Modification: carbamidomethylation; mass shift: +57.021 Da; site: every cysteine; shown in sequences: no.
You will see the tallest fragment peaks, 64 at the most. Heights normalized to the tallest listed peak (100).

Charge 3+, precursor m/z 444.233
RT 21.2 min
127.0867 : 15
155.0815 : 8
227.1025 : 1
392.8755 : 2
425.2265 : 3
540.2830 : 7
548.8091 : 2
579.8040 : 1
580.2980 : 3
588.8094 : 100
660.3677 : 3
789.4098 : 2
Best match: GPPGTRLENAYR
Certainty: 60%
Observed mass: 1329.677 Da
Ions assigned:
127.09  a2
155.08  b2
392.88  y10^3+
425.23  y11^3+
540.28  y9^2+
579.80  y10-H2O^2+
580.30  y10-NH3^2+
588.81  y10^2+

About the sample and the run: Sample conditions: run type: standard. Peptide fragmentation: HCD. Sample: chemically synthesised peptides.